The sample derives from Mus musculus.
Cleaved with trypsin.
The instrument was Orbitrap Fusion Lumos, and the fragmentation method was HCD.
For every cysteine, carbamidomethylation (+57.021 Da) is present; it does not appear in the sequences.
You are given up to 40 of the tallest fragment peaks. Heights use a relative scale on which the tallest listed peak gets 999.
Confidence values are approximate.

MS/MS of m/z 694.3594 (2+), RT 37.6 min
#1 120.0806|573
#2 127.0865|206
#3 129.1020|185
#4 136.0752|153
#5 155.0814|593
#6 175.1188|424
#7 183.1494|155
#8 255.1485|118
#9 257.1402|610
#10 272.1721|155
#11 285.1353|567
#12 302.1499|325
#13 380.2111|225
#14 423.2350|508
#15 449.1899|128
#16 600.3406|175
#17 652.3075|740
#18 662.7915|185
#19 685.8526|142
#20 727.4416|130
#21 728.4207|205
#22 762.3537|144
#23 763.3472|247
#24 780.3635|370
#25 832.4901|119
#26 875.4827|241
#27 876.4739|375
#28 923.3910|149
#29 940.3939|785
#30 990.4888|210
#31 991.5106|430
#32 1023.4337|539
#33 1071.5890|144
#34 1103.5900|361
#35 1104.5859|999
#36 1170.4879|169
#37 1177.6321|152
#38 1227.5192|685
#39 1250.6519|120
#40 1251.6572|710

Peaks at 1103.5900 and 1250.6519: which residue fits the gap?
Spacing 147.0619 -> phenylalanine (F), residue mass 147.0684.

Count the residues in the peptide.
The peptide has 12 residues.

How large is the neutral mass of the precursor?
1386.704 Da; that is (m/z − 1.00728) times 2.

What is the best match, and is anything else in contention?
{"HFLDFQGSAIPR": "99%"}

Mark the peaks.
- 175.12: y1+
- 272.17: y2+
- 600.34: y6+
- 875.48: y8+
- 990.49: y9+
- 1103.59: y10+
- 1250.65: y11+
- 285.14: b2+
- 255.15: y2-NH3+
- 380.21: b3-H2O+
- 257.14: a2+
- 685.85: p-NH3++
- 120.08: imm F

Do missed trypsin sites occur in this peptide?
There are none.

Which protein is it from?
Prostaglandin reductase-3 (Ptgr3, Q8BGC4), residues 20 to 31.